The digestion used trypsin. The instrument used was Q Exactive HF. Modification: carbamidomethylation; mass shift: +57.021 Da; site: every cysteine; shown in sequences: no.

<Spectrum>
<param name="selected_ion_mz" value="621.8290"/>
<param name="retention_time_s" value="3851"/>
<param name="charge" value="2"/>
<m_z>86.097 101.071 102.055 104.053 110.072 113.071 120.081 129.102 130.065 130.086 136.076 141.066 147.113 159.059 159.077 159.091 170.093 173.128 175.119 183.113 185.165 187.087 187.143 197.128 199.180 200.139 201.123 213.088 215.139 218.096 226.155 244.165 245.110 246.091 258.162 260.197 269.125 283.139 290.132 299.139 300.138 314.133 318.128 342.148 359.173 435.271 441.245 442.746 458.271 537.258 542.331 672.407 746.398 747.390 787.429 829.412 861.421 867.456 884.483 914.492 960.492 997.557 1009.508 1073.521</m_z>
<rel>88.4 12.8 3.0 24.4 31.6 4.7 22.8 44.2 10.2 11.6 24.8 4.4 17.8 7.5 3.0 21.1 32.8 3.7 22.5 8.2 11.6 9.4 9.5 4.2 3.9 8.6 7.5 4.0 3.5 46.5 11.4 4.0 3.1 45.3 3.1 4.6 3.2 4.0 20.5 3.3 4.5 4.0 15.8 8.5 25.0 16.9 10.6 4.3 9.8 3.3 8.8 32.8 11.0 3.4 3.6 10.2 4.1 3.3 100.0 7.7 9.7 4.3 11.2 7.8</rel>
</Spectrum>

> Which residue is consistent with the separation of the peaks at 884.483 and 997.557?
For a gap of 113.074, the match is leucine or isoleucine (L/I), with residue mass 113.084.

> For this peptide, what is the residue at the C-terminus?
Arginine, R.

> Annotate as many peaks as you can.
86.097 is L/I immonium | 104.053 is M immonium | 175.119 is y1 | 187.143 is int(TL-CO) | 197.128 is int(TL-H2O) | 213.088 is int(PD) | 215.139 is int(TL) | 218.096 is a2 | 246.091 is b2 | 314.133 is int(PDT) | 342.148 is b3-NH3 | 359.173 is b3 | 441.245 is y4-NH3 | 442.746 is y8^2 | 458.271 is y4 | 672.407 is y6 | 787.429 is y7 | 867.456 is y8-NH3 | 884.483 is y8 | 997.557 is y9

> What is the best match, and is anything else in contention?
NMIPDTLPSVR
Posterior probability: 0.99

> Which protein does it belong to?
VWFD domain-containing protein (DPMN_057009, A0A9D4HU52), residues 2972 to 2982 (shared; other genes: 1).